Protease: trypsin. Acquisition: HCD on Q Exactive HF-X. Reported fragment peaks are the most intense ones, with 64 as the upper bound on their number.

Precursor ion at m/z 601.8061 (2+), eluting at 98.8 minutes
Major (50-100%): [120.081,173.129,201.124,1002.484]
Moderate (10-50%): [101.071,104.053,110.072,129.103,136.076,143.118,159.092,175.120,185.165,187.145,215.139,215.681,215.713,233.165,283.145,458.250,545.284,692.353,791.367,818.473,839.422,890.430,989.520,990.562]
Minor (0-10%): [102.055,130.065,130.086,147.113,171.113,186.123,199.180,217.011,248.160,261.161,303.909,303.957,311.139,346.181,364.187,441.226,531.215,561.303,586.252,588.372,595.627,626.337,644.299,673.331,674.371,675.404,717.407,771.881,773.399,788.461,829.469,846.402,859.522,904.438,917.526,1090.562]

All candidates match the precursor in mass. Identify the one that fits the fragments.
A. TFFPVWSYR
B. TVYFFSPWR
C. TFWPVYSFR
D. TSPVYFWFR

Result: B, TVYFFSPWR. b and y ion matches: 1 for A, 8 for B, 1 for C and 1 for D.

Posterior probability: 0.99
What each peak is:
175.120 y1+
458.250 y3+
545.284 y4+
692.353 y5+
839.422 y6+
1002.484 y7+
201.124 b2+
364.187 b3+
441.226 y3-NH3+
173.129 a2+
283.145 internal YF-CO
311.139 internal YF
120.081 immonium F
136.076 immonium Y
159.092 immonium W